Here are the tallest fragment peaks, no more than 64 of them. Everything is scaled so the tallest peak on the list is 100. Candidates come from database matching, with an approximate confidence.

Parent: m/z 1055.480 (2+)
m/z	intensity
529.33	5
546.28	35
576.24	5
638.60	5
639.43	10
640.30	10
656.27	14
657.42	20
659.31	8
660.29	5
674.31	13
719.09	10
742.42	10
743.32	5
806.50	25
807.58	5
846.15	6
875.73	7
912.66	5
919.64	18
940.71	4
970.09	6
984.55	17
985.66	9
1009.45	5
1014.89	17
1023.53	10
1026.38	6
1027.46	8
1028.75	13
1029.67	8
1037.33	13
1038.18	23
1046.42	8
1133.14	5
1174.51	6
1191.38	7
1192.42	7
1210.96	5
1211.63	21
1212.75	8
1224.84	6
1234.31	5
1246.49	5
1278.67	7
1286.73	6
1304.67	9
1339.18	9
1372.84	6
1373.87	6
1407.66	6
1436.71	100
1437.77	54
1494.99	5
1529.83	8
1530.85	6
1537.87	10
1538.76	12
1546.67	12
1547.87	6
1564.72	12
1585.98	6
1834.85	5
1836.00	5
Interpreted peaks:
y12 1436.71
y12 isotope 1437.77
y5 546.28
y7 806.50
y10 1211.63
b7-NH3 657.42
y8 919.64
b7-H2O 656.27
b7 674.31
b14-H2O 1546.67
y13 isotope 1538.76
b14 1564.72
y12^2+ 719.09
y13 1537.87
b12 1304.67
y6 659.31
y10 isotope 1212.75
prec-H2O^2+ 1046.42
b11 1191.38
y17^2+ 970.09
b14-H2O isotope 1547.87
b11-NH3 1174.51
b12-H2O 1286.73
y7 isotope 807.58
y16^2+ 912.66
y5-NH3 529.33
b17 isotope 1836.00
b17 1834.85
Peptide candidates:
1. GNDDGNTPQYEIM[Oxidation]IGNVTR (confidence 99%)
Modifications: oxidation on M13
Chemical formula: C86H136N26O34S
Monoisotopic mass: 2108.9433 Da
Intensity explained: 61%
Cleavages seen: 10 of 18
Precursor neutral mass: 2108.945 Da
Residues whose order the peaks leave open: G1-N2, D4-N6, P8-Q9, Y10-E11, G15-V17, T18-R19

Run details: Species in the dataset: Bathymodiolus thermophilus and Bathymodiolus azoricus. Protein cleavage by trypsin. Fragment m/z values are accurate only to about 0.5.